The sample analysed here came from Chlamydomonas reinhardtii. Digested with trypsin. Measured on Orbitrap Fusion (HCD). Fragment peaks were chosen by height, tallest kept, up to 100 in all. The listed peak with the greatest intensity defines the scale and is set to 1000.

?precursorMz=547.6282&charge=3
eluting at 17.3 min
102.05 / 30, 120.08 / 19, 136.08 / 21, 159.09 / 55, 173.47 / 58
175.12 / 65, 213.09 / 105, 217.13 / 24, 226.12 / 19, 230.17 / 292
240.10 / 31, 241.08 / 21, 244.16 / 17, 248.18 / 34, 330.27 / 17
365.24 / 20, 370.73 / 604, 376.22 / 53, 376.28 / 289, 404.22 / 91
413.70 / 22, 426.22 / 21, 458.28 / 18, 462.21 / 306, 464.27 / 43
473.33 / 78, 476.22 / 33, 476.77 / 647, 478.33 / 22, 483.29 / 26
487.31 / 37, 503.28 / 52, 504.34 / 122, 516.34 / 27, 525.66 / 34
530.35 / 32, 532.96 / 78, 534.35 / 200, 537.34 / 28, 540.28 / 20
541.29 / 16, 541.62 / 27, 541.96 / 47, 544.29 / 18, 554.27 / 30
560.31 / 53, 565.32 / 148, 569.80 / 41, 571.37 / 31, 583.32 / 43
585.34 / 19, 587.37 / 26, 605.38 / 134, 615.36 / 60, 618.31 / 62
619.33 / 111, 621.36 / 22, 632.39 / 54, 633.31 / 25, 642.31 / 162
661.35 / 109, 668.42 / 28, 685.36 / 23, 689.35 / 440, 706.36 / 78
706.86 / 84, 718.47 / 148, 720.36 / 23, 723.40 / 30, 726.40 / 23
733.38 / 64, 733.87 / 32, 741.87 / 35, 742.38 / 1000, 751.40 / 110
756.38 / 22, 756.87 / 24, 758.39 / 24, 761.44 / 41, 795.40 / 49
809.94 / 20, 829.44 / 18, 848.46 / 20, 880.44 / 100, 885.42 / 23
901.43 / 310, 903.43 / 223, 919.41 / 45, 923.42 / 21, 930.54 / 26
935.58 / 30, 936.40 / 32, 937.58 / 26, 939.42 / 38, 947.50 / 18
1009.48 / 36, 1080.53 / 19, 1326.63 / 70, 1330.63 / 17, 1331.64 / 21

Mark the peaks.
y1 +K(tmt) (376.28), y2 +Q (504.34), y3 +Q (632.39), y4 +E (761.44), b2 +(tmt)-YA (464.27), b3 +T (565.32), b4 +W (751.40), b5 +E (880.44), b6 +E (1009.48), y2-NH3 (487.31), y2-NH3++ (244.16), y3-NH3 (615.36), b4-H2O (733.38), a1 (365.24), a4 (723.40), precursor-H2O+++ (541.62), precursor-NH3+++ (541.96), immonium E (102.05), immonium Y (136.08), immonium W (159.09), cleaved tag (230.17)

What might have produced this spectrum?
(tmt)-YATWEEQQK(tmt) (confident, 99%)

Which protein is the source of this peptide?
Crooked neck protein (CHLRE_14g621000v5, A0A2K3CXZ4), residues 84 to 92.

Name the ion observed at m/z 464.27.
The peak at m/z 464.27 belongs to b2, i.e. the first 2 residues (YA), charge 1+.

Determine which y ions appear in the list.
y1, y2, y3 and y4.